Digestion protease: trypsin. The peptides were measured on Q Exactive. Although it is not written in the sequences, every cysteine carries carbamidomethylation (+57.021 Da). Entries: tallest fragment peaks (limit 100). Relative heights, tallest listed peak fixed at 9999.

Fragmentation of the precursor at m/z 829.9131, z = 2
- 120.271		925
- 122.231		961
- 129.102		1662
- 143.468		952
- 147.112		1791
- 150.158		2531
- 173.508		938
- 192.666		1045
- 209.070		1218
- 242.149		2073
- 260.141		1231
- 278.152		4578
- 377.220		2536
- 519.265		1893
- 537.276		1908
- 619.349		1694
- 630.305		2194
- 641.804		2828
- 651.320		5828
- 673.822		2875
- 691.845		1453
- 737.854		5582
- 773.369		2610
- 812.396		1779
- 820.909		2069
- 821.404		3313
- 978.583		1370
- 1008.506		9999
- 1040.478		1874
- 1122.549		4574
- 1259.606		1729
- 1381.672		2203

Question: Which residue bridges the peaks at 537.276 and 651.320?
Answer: Between the peaks lies a gap of 114.044, matching asparagine (N), for which the residue mass is 114.043.

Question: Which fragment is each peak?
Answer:
y1-H2O: 129.102
y1: 147.112
b3: 242.149
y2-H2O: 260.141
y2: 278.152
y3: 377.220
b6-H2O: 519.265
b6: 537.276
y5: 619.349
y10(2+): 630.305
b12(2+): 641.804
b7: 651.320
y11(2+): 673.822
y13(2+): 737.854
y14(2+): 773.369
parent-H2O(2+): 820.909
parent-NH3(2+): 821.404
y8: 1008.506
b10: 1040.478
y9: 1122.549
y10: 1259.606
b13: 1381.672

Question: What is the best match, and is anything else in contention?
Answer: IAGASHNPEYLEVMK
Certainty: 99%
Close rivals: none

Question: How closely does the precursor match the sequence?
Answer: Theoretical m/z = 829.9140, thus error = -1.1 ppm.